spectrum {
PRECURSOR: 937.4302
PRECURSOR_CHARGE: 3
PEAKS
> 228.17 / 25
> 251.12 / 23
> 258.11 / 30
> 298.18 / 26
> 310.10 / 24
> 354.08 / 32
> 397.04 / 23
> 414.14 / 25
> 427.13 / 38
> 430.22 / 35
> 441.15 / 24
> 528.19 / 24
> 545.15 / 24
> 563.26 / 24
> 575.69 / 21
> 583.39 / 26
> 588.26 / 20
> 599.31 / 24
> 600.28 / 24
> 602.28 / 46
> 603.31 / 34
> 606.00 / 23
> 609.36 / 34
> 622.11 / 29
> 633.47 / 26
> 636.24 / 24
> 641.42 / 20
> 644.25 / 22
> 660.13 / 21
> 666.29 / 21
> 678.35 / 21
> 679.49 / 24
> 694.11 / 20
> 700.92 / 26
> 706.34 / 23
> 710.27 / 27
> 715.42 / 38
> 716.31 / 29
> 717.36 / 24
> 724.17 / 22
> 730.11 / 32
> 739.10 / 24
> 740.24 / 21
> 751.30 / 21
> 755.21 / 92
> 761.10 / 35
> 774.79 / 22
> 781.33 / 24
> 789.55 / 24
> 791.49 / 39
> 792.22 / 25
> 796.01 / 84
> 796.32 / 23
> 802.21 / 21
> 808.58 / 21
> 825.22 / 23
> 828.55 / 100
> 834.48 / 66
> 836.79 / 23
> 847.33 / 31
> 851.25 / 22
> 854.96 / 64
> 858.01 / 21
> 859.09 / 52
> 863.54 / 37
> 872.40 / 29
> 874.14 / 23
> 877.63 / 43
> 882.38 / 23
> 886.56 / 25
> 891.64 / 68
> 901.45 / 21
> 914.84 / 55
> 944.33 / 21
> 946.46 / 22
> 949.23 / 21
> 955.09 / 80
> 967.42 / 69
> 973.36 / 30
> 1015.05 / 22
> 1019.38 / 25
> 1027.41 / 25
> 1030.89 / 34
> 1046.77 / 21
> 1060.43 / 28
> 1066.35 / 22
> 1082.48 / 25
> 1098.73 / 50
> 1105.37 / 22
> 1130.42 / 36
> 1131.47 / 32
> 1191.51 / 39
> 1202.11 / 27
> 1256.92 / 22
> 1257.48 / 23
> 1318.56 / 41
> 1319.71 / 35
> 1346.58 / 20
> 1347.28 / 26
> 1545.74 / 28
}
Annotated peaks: 430.22 -> y4+ | 545.15 -> y5+ +D | 602.28 -> y6+ +G | 715.42 -> y7+ +I | 901.45 -> y9+ +GE | 1130.42 -> y11+ +DN | 1346.58 -> y13+ +SE | 730.11 -> y14++ +I | 836.79 -> y16++ +VI | 258.11 -> b2+ +EQ | 1318.56 -> b24++ | 228.17 -> y2-H2O+ | 528.19 -> y5-NH3+ | 946.46 -> b16-H2O++
Top hit: EQVSEYC(cam)DQVIISEDNGEIGDAIAR
Assignment confidence: highly likely
PTMs: carbamidomethylation on C7
Calculated monoisotopic mass: 2809.2712 Da
Precursor error: -0.9 ppm
Explained intensity: 13%
Bonds covered: 11 of 24
From protein: Light-independent protochlorophyllide reductase subunit B (chlB, Q10Y17)
Protein positions: 343-367
Organism: Trichodesmium erythraeum

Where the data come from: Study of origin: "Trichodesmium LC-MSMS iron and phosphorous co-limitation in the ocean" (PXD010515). Organism: Trichodesmium erythraeum IMS101. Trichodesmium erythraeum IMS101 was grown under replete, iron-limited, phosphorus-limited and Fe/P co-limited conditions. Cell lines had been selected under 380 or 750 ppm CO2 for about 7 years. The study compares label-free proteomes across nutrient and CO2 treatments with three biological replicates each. The sample: strain: IMS101. Enzyme: trypsin. Which instrument? Orbitrap Fusion. Fragment m/z values are accurate only to about 0.5.